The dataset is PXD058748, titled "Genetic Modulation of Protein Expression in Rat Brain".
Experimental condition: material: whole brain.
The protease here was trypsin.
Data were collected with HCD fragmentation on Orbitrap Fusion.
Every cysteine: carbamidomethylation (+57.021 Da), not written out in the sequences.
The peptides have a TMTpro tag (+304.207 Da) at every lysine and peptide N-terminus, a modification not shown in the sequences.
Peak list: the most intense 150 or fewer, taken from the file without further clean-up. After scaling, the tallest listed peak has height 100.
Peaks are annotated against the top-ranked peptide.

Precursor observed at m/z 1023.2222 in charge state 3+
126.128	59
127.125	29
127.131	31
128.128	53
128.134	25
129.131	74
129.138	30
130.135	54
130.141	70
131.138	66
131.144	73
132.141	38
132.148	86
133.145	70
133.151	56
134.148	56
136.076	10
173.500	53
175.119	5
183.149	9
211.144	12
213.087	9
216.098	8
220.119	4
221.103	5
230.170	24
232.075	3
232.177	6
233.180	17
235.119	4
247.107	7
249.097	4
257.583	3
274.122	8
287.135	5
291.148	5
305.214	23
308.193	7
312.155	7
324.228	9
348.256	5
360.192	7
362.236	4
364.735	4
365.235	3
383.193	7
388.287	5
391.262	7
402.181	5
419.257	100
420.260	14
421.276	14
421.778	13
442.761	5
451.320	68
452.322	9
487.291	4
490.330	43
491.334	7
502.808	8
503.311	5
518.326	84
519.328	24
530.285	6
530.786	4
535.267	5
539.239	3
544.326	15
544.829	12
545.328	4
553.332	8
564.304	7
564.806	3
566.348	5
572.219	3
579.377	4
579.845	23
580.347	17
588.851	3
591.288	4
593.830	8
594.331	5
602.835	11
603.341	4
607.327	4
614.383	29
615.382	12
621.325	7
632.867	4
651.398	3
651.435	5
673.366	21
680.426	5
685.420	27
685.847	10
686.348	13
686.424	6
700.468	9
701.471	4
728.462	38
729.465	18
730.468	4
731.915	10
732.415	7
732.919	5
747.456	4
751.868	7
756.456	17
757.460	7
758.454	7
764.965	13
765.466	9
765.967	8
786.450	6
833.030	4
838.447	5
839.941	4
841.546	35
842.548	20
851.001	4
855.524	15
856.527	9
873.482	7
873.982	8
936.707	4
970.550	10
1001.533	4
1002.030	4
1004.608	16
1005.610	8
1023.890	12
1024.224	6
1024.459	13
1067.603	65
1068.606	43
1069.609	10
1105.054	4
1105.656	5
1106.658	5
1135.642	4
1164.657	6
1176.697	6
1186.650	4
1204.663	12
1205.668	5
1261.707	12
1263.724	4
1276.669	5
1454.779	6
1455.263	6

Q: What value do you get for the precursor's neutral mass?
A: Taking the proton mass 1.00728 off the m/z and then multiplying by 3 gives 3066.645 Da.

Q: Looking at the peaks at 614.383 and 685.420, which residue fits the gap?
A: Gap of 71.037 observed, consistent with residue mass 71.037 for alanine (A).

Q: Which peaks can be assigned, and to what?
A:
mz,ion
126.128,reporter
127.125,reporter
127.131,reporter
128.128,reporter
128.134,reporter
129.131,reporter
129.138,reporter
130.135,reporter
130.141,reporter
131.138,reporter
131.144,reporter
132.141,reporter
132.148,reporter
133.145,reporter
133.151,reporter
134.148,reporter
136.076,Imm-Y
183.149,int(PI-CO)
211.144,int(PI)
213.087,int(PD)
216.098,int(SQ)
232.075,int(AC)
235.119,int(HP)
274.122,int(CL)
287.135,int(ASQ)
305.214,whole tag
312.155,int(PDV)
324.228,int(PIL)
383.193,int(PDVA)
391.262,a_1
402.181,int(CLQ)
419.257,b_1
420.260,b_1 M+1
451.320,y_1
452.322,y_1 M+1
487.291,int(PILY)
490.330,a_2
491.334,a_2 M+1
518.326,b_2
519.328,b_2 M+1
539.239,int(CLQH)
593.830,y_8-H2O++
594.331,y_8-H2O++ M+1
602.835,y_8++
603.341,y_8++ M+1
614.383,y_2
615.382,y_2 M+1
685.420,y_3
686.424,y_3 M+1
700.468,a_4
701.471,a_4 M+1
728.462,b_4
729.465,b_4 M+1
730.468,b_4 M+2
756.456,y_4
757.460,y_4 M+1
841.546,b_5
842.548,b_5 M+1
855.524,y_5
856.527,y_5 M+1
970.550,y_6
1004.608,b_6
1005.610,b_6 M+1
1067.603,y_7
1068.606,y_7 M+1
1069.609,y_7 M+2
1105.054,y_17-H2O++
1105.656,b_7
1106.658,b_7 M+1
1176.697,b_8
1186.650,y_8-H2O
1204.663,y_8
1205.668,y_8 M+1
1263.724,b_9

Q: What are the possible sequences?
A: NVPILYTASQACLQHPDVAAYK
P(correct): 0.99

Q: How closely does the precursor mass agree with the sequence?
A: With a calculated m/z of 1023.2225, the error comes to -0.3 ppm.